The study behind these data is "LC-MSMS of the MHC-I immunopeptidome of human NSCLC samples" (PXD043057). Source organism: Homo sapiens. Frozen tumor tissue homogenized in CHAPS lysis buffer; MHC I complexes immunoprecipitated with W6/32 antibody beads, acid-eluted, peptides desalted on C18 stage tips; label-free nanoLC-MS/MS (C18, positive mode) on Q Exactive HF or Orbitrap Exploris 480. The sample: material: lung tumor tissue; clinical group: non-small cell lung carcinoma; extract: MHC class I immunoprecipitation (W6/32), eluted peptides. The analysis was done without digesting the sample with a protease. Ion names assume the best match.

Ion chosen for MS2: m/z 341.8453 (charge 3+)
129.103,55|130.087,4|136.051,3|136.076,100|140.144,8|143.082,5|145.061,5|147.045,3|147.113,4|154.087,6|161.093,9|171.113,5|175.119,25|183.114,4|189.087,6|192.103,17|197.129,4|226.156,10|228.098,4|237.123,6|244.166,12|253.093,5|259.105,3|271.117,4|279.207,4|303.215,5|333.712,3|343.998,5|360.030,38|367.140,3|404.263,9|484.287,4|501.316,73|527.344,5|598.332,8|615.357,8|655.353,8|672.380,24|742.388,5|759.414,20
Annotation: y1+ 175.119, y2+ 303.215, y3+ 404.263, y4+ 501.316, y5+ 615.357, y6+ 672.380, y7+ 759.414, y4-NH3+ 484.287, y5-NH3+ 598.332, y6-NH3+ 655.353, y7-NH3+ 742.388, a2+ 237.123, SG internal 145.061, TS-CO internal 161.093, TS internal 189.087, SGN internal 259.105, imm Y 136.076
Call: YTSGNPTKR 0.99
Chemical formula: C43H70N14O15
Monoisotopic mass: 1022.5145 Da
Error: -0.4 ppm
Explained intensity: 60%
Backbone bonds with an ion: 7 of 8
Protein match: Uveal autoantigen with coiled-coil domains and ankyrin repeats (UACA, Q9BZF9)
Position in protein: 1343-1351
Precursor neutral mass: 1022.514 Da